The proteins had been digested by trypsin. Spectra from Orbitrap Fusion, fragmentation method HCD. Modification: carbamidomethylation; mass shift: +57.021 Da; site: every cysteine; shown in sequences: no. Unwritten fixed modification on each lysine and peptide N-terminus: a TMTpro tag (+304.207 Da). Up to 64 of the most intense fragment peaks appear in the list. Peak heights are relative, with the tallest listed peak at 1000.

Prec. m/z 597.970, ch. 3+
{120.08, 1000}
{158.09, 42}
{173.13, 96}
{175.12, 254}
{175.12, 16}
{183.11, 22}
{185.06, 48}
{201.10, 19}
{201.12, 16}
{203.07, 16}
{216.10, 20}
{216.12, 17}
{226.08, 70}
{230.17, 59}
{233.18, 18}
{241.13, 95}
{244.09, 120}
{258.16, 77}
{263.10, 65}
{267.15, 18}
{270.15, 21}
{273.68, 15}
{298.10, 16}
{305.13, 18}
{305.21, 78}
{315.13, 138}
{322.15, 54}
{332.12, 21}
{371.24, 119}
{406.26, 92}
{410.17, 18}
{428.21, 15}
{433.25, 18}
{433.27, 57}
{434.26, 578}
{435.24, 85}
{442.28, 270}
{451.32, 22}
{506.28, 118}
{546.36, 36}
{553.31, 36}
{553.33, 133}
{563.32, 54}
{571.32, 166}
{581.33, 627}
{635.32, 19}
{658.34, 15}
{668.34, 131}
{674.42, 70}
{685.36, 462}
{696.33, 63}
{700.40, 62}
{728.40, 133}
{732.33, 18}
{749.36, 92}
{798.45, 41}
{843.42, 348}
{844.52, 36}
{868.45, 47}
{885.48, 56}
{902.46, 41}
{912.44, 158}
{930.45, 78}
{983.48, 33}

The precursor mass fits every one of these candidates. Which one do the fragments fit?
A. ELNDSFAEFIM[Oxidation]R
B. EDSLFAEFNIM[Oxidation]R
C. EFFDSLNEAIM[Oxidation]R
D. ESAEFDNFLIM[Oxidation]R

C, namely EFFDSLNEAIM[Oxidation]R.

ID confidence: 0.99
Peak labels: 175.12 (y1), 322.15 (y2), 435.24 (y3), 506.28 (y4), 635.32 (y5), 749.36 (y6), 434.26 (b1), 581.33 (b2), 728.40 (b3), 843.42 (b4), 930.45 (b5), 158.09 (y1-NH3), 258.16 (y2-CH4SO), 305.13 (y2-NH3), 371.24 (y3-CH4SO), 442.28 (y4-CH4SO), 571.32 (y5-CH4SO), 685.36 (y6-CH4SO), 732.33 (y6-NH3), 798.45 (y7-CH4SO), 885.48 (y8-CH4SO), 563.32 (b2-H2O), 912.44 (b5-H2O), 406.26 (a1), 553.33 (a2), 700.40 (a3), 902.46 (a5), 173.13 (int SL-CO), 183.11 (int SL-H2O), 185.06 (int DS-H2O), 201.12 (int SL), 203.07 (int DS), 216.10 (int NE-CO), 226.08 (int NE-H2O), 244.09 (int NE), 263.10 (int FD), 315.13 (int NEA), 410.17 (int FFD), 428.21 (int LNEA), 120.08 (imm. F), 305.21 (intact tag)